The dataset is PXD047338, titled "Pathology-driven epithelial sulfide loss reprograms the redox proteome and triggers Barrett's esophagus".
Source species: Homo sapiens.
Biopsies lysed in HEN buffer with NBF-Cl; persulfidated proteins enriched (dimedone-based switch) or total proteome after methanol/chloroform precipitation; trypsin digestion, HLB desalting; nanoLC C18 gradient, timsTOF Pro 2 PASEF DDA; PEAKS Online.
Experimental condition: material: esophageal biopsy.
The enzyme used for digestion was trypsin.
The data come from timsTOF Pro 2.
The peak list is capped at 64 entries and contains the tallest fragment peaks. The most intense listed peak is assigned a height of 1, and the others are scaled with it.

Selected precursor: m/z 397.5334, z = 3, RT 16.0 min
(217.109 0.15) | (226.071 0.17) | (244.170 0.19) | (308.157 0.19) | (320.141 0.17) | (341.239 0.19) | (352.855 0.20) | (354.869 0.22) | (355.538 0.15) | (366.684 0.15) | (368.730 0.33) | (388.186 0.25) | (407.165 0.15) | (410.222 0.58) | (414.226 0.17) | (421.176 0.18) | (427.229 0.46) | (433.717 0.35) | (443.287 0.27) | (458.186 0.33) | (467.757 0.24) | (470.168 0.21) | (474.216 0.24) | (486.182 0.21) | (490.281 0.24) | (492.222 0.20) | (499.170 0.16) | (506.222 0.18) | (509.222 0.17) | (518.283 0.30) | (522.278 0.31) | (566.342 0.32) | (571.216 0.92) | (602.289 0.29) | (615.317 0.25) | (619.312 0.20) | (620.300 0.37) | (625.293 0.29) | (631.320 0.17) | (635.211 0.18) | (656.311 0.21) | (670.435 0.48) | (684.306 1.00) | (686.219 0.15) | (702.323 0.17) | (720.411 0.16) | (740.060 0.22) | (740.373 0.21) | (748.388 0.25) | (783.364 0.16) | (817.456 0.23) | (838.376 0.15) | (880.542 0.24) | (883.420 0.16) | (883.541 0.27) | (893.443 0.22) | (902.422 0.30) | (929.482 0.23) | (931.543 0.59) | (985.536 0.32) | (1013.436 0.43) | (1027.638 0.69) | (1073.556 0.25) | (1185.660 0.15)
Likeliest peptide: M(ox)PEM(ox)NIKAPK
Conf.: probable
PTMs: oxidation on M1 and oxidation on M4
Precursor error: -4.3 ppm
Share of listed intensity explained: 15%
Protein: Neuroblast differentiation-associated protein AHNAK (AHNAK, Q09666)
Residues the ladder does not order: P2-E3, M4-N5, K7-A8, P9-K10
Assignments:
443.287,y4
474.216,b8²⁺
490.281,y9-CH4SO²⁺
522.278,y9²⁺
571.216,b5-CH4SO
635.211,b5
817.456,y7
929.482,y8-NH3